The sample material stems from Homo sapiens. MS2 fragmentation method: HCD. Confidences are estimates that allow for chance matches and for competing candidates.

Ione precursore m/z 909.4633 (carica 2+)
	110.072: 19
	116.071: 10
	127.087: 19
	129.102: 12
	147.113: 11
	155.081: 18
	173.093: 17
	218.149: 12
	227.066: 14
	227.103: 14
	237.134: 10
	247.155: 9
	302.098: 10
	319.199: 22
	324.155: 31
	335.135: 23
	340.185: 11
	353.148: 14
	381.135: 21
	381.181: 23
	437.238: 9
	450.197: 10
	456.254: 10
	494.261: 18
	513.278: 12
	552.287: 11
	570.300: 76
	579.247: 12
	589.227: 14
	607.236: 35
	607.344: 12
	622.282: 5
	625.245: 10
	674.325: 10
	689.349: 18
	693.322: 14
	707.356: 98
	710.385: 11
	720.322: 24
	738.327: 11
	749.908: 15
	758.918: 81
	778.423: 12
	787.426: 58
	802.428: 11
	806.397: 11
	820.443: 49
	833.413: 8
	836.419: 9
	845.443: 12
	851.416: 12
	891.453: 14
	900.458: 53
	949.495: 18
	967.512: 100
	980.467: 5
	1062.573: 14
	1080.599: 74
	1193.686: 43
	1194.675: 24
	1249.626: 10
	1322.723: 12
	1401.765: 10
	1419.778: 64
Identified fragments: {"y1 +K": 147.113, "y2 +A": 218.149, "y3 +T": 319.199, "y4 +H": 456.254, "y5 +G": 513.278, "y6 +G": 570.300, "y7 +H": 707.356, "y8 +I": 820.443, "y9 +F": 967.512, "y10 +L": 1080.599, "y11 +L": 1193.686, "y12 +E": 1322.723, "y13 +P": 1419.778, "y13^2": 710.385, "y14^2 +P": 758.918, "y15^2 +G": 787.426, "b3 +EDG": 302.098, "b6 +PPE": 625.245, "b7 +L": 738.327, "b8 +L": 851.416, "b16^2": 836.419, "y1-18": 129.102, "y6-18": 552.287, "y7-18": 689.349, "y8-18": 802.428, "y9-18": 949.495, "y10-18": 1062.573, "y13-18": 1401.765, "y14-18^2": 749.908, "y15-18^2": 778.423, "b2-18": 227.066, "b4-18": 381.135, "b6-18": 607.236, "b7-18": 720.322, "b8-18": 833.413, "b9-18": 980.467, "parent-18^2": 900.458, "int. GP-28": 127.087, "int. GP": 155.081, "int. TA": 173.093, "int. PE": 227.103, "int. PPE": 324.155, "int. PEL": 340.185, "int. PPEL": 437.238, "imm. H": 110.072}
Match: EDGPPELLFIHGGHTAK, confident
Calculated monoisotopic mass: 1816.9108 Da | Mass error: +0.7 ppm | Bond coverage: 15 of 16 | Neutral mass: 1816.912 Da